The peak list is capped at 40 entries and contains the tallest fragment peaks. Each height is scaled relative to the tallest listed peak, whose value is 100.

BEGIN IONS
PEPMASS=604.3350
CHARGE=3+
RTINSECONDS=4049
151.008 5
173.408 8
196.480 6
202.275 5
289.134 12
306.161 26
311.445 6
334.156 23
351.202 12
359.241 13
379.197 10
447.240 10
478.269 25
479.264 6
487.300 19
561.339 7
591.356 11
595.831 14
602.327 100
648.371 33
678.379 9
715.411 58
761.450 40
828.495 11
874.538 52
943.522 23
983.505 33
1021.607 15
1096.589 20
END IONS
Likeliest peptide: EPGIVLSTADLIDQLAR (probable, 90%)
Chemical formula: C79H135N21O27
Precursor error: -0.3 ppm
Matched intensity: 54%
Backbone bonds with an ion: 6 of 16
Source protein: Isocitrate dehydrogenase [NADP] (icd1, A0A0D8FWG7)
Position in protein: 438-454
Neutral mass: 1809.983 Da
Residues whose order the peaks leave open: E1-A9, L15-R17
Peak identities:
| m/z | ion |
|---|---|
| 359.241 | y3 +LAR |
| 487.300 | y4 +Q |
| 602.327 | y5 +D |
| 715.411 | y6 +I |
| 828.495 | y7 +L |
| 943.522 | y8 +D |
| 983.505 | b10 |
| 1096.589 | b11 +L |
| 379.197 | b4-18 |
| 478.269 | b5-18 |
| 591.356 | b6-18 |
| 678.379 | b7-18 |

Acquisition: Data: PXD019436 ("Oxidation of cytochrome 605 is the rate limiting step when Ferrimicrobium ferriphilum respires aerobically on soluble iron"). Origin (species): Ferrimicrobium acidiphilum DSM 19497. Recorded for this sample: strain: DSM 19497; material: cells. Digestion was done with trypsin. Spectra were recorded on Orbitrap Fusion using HCD fragmentation.